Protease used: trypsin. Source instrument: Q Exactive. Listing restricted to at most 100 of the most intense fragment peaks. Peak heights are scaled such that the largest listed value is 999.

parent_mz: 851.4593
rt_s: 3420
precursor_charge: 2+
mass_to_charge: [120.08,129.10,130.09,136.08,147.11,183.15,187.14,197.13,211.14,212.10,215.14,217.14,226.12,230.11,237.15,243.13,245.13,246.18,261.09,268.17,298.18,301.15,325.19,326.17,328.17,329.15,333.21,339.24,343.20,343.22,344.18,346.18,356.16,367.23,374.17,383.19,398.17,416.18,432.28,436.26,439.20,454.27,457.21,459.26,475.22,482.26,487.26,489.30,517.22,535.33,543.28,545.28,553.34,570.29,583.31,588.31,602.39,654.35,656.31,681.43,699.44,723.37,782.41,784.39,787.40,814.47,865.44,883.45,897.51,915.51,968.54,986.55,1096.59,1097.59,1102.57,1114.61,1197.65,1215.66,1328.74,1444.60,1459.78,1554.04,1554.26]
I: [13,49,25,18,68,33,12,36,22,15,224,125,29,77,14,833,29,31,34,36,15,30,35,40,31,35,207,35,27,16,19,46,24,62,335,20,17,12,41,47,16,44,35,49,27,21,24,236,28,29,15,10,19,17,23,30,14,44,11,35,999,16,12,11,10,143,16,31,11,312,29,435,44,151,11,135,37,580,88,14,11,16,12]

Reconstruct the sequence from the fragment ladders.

Precursor m/z 851.4593 at 2+ works out to 1700.904 Da neutral mass.

The y series is read from the C-terminus and starts from water plus a proton (19.018):
y1 147.11: +128.09 = K
y2 246.18: +99.07 = V
y3 333.21: +87.03 = S
y4 432.28: +99.07 = V
y5 489.30: +57.02 = G
y6 602.39: +113.09 = L/I
y7 699.44: +97.05 = P
y8 814.47: +115.03 = D
y9 915.51: +101.04 = T
y10 986.55: +71.04 = A
y11 1114.61: +128.06 = Q
y12 1215.66: +101.05 = T
y13 1328.74: +113.08 = L/I
y14 1459.78: +131.04 = M
Between the last y ion and the whole peptide (MH+): 242.13 = a gap (could be E + L/I, or K + N, in either order)

b series read N-terminus first; origin at a proton (1.007):
b2 243.13: +242.12 = a gap (could be E + L/I, or K + N, in either order)
b3 374.17: +131.04 = M
b4 487.26: +113.09 = L/I
b5 588.31: +101.05 = T
b7 787.40: +199.09 = a gap (could be A + Q, in either order)

Partial sequence: [242.12]MLTQATDPLGVSVK. Leu and Ile weigh the same, so both are written L.

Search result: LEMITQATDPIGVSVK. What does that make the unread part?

The gap of 242.12 is LE, calculated 242.127.
The peptide's calculated mass is 1700.902 Da.

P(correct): 99%
Fragment ions:
mz,ion
129.10,y(1)-H2O
130.09,y(1)-NH3
147.11,y(1)
183.15,internal-PI-CO
211.14,internal-PI
212.10,internal-TQ-H2O
215.14,a(2)
217.14,internal-MI-CO
230.11,internal-TQ
243.13,b(2)
245.13,internal-MI
246.18,y(2)
261.09,internal-EM
268.17,internal-PIG
301.15,internal-TQA
325.19,internal-ITQ-H2O
326.17,internal-DPI
333.21,y(3)
343.20,internal-ITQ
346.18,a(3)
356.16,b(3)-H2O
367.23,internal-PIGV
374.17,b(3)
383.19,internal-DPIG
416.18,internal-QATD
432.28,y(4)
454.27,internal-PIGVS
459.26,a(4)
475.22,internal-EMIT
487.26,b(4)
489.30,y(5)
553.34,internal-PIGVSV
570.29,b(5)-H2O
588.31,b(5)
602.39,y(6)
681.43,y(7)-H2O
699.44,y(7)
787.40,b(7)
814.47,y(8)
897.51,y(9)-H2O
915.51,y(9)
968.54,y(10)-H2O
986.55,y(10)
1096.59,y(11)-H2O
1097.59,y(11)-NH3
1114.61,y(11)
1197.65,y(12)-H2O
1215.66,y(12)
1328.74,y(13)
1459.78,y(14)